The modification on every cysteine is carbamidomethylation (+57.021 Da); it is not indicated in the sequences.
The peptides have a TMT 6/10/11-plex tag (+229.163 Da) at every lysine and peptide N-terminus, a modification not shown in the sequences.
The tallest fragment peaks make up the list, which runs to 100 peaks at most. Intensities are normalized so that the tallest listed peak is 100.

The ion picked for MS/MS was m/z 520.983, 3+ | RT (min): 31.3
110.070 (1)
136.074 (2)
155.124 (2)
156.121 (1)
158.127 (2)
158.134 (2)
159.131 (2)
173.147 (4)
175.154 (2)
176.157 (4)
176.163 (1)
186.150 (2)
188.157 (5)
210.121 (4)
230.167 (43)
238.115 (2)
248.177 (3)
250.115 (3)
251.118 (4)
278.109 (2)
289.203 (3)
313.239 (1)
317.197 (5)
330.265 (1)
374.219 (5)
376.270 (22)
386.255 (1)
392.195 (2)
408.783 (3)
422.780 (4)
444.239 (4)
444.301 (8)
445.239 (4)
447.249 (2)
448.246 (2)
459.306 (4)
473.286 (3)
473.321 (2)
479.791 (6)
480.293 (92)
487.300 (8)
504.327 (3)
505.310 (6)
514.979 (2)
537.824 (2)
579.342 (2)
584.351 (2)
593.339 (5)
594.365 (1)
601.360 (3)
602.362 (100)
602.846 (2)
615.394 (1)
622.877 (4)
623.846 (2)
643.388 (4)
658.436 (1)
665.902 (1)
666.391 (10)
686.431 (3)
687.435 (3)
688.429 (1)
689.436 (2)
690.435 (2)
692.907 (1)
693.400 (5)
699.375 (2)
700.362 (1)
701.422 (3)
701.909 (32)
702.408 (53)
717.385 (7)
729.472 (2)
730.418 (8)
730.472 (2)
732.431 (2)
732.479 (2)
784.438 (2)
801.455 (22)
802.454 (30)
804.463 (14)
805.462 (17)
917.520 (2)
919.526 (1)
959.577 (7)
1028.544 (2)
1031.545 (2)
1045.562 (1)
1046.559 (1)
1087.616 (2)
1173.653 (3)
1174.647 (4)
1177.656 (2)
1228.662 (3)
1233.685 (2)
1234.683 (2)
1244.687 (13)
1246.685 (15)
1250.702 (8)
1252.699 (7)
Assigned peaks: 376.270 = y1+, 505.310 = y2+, 602.362 = y3+, 717.385 = y4+, 537.824 = y5++, 594.365 = y6++, 622.877 = y7++, 317.197 = b1+, 374.219 = b2+, 487.300 = b3+, 422.780 = b4++, 959.577 = b5+, 480.293 = b5++, 593.339 = b7++, 584.351 = y3-H2O+, 699.375 = y4-H2O+, 700.362 = y4-NH3+, 289.203 = a1+, 459.306 = a3+, 514.979 = prec-H2O+++, 643.388 = int(GLKD), 230.167 = cleaved tag
What it could be:
1) SGLKDPEK [very high]
Modifications: only the fixed ones
Elemental formula: C61[13C]12H124N13[15N]3O20
Theoretical neutral mass: 1559.9491 Da
Explained intensity: 46%
Species: Mus musculus
Neutral mass: 1559.927 Da
Order taken from the database: none

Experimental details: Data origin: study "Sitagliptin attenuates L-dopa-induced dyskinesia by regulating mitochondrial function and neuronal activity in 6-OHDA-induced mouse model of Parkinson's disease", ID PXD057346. Organism of origin: Mus musculus. Sample details: run type: fraction series; material: striatum; mixed conditions: vehicle + L-dopa and sitagliptin + L-dopa; fraction: fraction 01. The protease used was trypsin. Instrument: Orbitrap Exploris 240; fragmentation: HCD.